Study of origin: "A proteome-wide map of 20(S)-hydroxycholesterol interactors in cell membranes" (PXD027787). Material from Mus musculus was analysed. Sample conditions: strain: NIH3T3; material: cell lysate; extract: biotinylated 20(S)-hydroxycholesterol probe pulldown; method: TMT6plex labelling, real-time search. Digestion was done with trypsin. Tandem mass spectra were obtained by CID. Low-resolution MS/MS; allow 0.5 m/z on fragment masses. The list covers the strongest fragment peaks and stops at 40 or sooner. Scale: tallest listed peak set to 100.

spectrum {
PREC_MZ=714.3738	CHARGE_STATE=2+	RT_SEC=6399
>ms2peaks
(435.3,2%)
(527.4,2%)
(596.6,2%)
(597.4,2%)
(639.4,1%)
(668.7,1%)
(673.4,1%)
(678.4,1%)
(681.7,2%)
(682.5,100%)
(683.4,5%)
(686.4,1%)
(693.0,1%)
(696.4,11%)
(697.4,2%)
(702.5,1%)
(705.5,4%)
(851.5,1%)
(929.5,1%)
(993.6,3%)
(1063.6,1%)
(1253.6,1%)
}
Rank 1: [TMT6plex]-AM[Oxidation]ESSLEFLR
ID confidence: 0.90
Elemental formula: C59[13C]4H103N14[15N]O20S | Calculated monoisotopic mass: 1426.7329 Da | Precursor error: +0.1 ppm | Matched intensity: 7% | Backbone bonds with an ion: 2 of 9 | Protein: Retinoid-inducible serine carboxypeptidase (Scpep1, Q920A5) | Position in protein: 281-290
Fragment matches: y3 (435.3); p-18(2+) (705.5); b7 (993.6); b9 (1253.6)